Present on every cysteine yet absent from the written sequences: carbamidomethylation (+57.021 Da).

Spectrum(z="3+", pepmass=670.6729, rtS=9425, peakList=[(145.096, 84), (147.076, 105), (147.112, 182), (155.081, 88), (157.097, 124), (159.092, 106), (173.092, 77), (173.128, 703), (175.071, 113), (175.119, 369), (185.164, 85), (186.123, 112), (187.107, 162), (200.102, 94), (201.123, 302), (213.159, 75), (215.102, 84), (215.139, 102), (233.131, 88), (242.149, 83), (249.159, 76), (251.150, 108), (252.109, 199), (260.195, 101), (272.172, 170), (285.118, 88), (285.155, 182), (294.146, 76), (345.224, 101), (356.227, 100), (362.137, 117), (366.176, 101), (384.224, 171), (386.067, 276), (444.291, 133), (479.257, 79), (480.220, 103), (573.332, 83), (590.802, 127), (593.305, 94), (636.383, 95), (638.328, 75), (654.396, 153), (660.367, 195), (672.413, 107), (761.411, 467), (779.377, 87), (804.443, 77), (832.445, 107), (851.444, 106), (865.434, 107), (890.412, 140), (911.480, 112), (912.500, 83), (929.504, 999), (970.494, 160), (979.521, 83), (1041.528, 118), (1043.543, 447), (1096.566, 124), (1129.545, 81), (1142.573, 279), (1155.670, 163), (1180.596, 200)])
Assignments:
147.076,a2
159.092,immonium W
175.071,b2
175.119,y1
285.118,b3-H2O
345.224,y3
366.176,int(DIH)
444.291,y4
479.257,int(LDIH)
480.220,int(DIHN)
573.332,y5
590.802,y11^2
660.367,y6
761.411,y7
832.445,y8
911.480,y9-H2O
929.504,y9
1043.543,y10
1180.596,y11
Best candidate: SSQWLDIHNPATSEVIGR
Match confidence: confident, 99%
Could also be: n/a
Calculated mass: 2008.9967 Da
Mass error: +0.1 ppm
Intensity explained: 40%
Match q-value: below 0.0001
Source protein: Methylmalonate-semialdehyde/malonate-semialdehyde dehydrogenase [acylating], mitochondrial (aldh6a1, Q6DHT4)
Observed mass: 2008.997 Da
Stretches of unproven order: Q3-I7, I16-G17

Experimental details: Taxonomy: Danio rerio. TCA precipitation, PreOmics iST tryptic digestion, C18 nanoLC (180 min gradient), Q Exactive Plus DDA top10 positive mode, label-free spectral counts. Experimental condition: material: whole brain homogenate. Proteins were digested with trypsin.